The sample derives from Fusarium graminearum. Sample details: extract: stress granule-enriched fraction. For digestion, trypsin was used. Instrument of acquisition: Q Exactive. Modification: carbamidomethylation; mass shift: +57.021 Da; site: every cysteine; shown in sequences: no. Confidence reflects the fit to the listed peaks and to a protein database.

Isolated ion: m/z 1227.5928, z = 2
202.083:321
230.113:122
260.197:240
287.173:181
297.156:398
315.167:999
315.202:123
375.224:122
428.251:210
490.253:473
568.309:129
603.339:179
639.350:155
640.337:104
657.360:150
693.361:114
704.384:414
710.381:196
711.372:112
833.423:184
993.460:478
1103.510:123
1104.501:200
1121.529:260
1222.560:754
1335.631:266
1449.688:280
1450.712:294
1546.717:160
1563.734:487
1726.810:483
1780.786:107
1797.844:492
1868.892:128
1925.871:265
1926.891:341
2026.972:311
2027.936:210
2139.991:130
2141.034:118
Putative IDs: {"NSLLTGAAYNNLTQCETIDDLK": "almost certain, 99%"}
Formula: C103H168N28O39S
Calculated monoisotopic mass: 2453.1744 Da
Matched intensity: 92%
Backbone bonds with an ion: 19 of 21
Protein: V-type proton ATPase subunit (FUG_LOCUS562326, A0A2H3H1T1)
Protein positions: 22-43
Organism: Gibberella zeae
Precursor neutral mass: 2453.171 Da
Marked peaks:
| m/z | ion |
|---|---|
| 260.20 | y2 |
| 375.22 | y3 |
| 490.25 | y4 |
| 603.34 | y5 |
| 704.38 | y6 |
| 833.42 | y7 |
| 993.46 | y8 |
| 1121.53 | y9 |
| 1222.56 | y10 |
| 1335.63 | y11 |
| 1449.69 | y12 |
| 1563.73 | y13 |
| 1726.81 | y14 |
| 1797.84 | y15 |
| 1868.89 | y16 |
| 1925.87 | y17 |
| 2026.97 | y18 |
| 2139.99 | y19 |
| 202.08 | b2 |
| 315.17 | b3 |
| 428.25 | b4 |
| 657.36 | b7 |
| 1103.51 | y9-H2O |
| 1104.50 | y9-NH3 |
| 1546.72 | y13-NH3 |
| 1780.79 | y15-NH3 |
| 297.16 | b3-H2O |
| 568.31 | b6-H2O |
| 639.35 | b7-H2O |
| 640.34 | b7-NH3 |
| 710.38 | b8-H2O |
| 711.37 | b8-NH3 |
| 287.17 | a3 |
| 230.11 | int(TQ) |
| 1926.89 | y17 isotope |